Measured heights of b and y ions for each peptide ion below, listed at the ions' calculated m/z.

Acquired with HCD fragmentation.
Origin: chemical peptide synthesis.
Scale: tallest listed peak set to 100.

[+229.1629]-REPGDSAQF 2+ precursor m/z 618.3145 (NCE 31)
#1 166.09 8 [y1]
#2 294.14 5 [y2]
#3 386.27 3 [b1]
#4 392.71 100 [b5^2]
#5 436.23 10 [b6^2]
#6 471.75 15 [b7^2]
#7 515.31 12 [b2]
#8 535.78 70 [b8^2]
#9 721.32 13 [y7]
#10 784.42 16 [b5]
#11 871.45 4 [b6]
#12 942.48 22 [b7]
#13 1070.54 9 [b8]

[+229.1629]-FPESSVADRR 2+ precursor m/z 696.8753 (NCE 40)
#1 175.12 100 [y1]
#2 331.22 21 [y2]
#3 377.24 41 [b1]
#4 508.76 2 [y9^2]
#5 603.33 7 [b3]
#6 609.82 3 [b9^2]
#7 690.37 4 [b4]
#8 777.40 7 [b5]
#9 876.47 3 [b6]
#10 1016.51 2 [y9]
#11 1062.53 6 [b8]
#12 1218.63 3 [b9]

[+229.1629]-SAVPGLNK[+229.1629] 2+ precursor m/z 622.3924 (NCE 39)
#1 317.20 26 [b1]
#2 376.28 19 [y1]
#3 379.24 6 [y5^2]
#4 388.24 100 [b2]
#5 487.31 79 [b3]
#6 490.32 18 [y2]
#7 641.38 5 [b5]
#8 660.42 9 [y4]
#9 754.47 3 [b6]
#10 757.48 93 [y5]
#11 856.55 5 [y6]
#12 868.51 2 [b7]
#13 927.58 3 [y7]

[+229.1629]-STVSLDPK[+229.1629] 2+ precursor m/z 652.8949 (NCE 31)
#1 317.20 3 [b1]
#2 376.28 2 [y1]
#3 418.25 3 [b2]
#4 473.33 100 [y2]
#5 517.32 5 [b3]
#6 588.36 3 [y3]
#7 604.35 4 [b4]
#8 701.44 1 [y4]
#9 717.43 3 [b5]
#10 788.47 5 [y5]
#11 832.46 82 [b6]
#12 887.54 1 [y6]
#13 988.59 2 [y7]

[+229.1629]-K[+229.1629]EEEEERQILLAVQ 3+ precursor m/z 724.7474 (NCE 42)
#1 147.08 100 [y1]
#2 246.14 20 [y2]
#3 294.22 5 [b1^2]
#4 358.74 11 [b2^2]
#5 423.26 9 [b3^2]
#6 487.78 9 [b4^2]
#7 552.30 12 [b5^2]
#8 587.43 8 [b1]
#9 616.82 13 [b6^2]
#10 694.87 23 [b7^2]
#11 716.47 5 [b2]
#12 728.89 8 [y12^2]
#13 758.90 18 [b8^2]
#14 815.45 27 [b9^2]
#15 845.51 4 [b3]
#16 871.99 37 [b10^2]
#17 928.53 23 [b11^2]
#18 964.05 7 [b12^2]
#19 974.56 3 [b4]
#20 1103.60 4 [b5]
#21 1232.64 4 [b6]

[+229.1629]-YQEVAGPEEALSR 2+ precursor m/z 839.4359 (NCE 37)
#1 175.12 53 [y1]
#2 262.15 13 [y2]
#3 375.24 6 [y3]
#4 393.23 64 [b1]
#5 401.21 1 [y7^2]
#6 446.27 53 [y4]
#7 521.29 48 [b2]
#8 575.31 33 [y5]
#9 650.33 100 [b3]
#10 704.36 3 [y6]
#11 749.40 69 [b4]
#12 801.41 16 [y7]
#13 820.44 63 [b5]
#14 858.43 37 [y8]
#15 877.46 57 [b6]
#16 929.47 42 [y9]
#17 974.51 1 [b7]
#18 1028.54 34 [y10]
#19 1103.56 13 [b8]
#20 1157.58 21 [y11]
#21 1232.60 13 [b9]
#22 1285.64 22 [y12]
#23 1303.64 10 [b10]
#24 1416.72 2 [b11]
#25 1503.75 12 [b12]

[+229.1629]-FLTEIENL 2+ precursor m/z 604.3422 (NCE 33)
#1 132.10 7 [y1]
#2 246.14 17 [y2]
#3 375.19 2 [y3]
#4 377.24 6 [b1]
#5 490.32 11 [b2]
#6 591.37 10 [b3]
#7 720.41 100 [b4]
#8 833.50 46 [b5]
#9 962.54 37 [b6]
#10 1076.58 5 [b7]

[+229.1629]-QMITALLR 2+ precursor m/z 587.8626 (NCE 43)
#1 175.12 100 [y1]
#2 288.20 10 [y2]
#3 358.23 51 [b1]
#4 401.29 6 [y3]
#5 472.32 9 [y4]
#6 489.27 48 [b2]
#7 573.37 10 [y5]
#8 602.35 29 [b3]
#9 703.40 44 [b4]
#10 774.44 52 [b5]
#11 817.50 19 [y7]
#12 887.52 19 [b6]

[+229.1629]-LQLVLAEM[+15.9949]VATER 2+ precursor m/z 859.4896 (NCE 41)
#1 175.12 60 [y1]
#2 304.16 15 [y2]
#3 343.25 71 [b1]
#4 405.21 7 [y3]
#5 471.31 100 [b2]
#6 476.25 12 [y4]
#7 575.31 14 [y5]
#8 584.40 76 [b3]
#9 683.47 84 [b4]
#10 796.55 55 [b5]
#11 867.59 35 [b6]
#12 996.63 31 [b7]
#13 1143.66 2 [b8]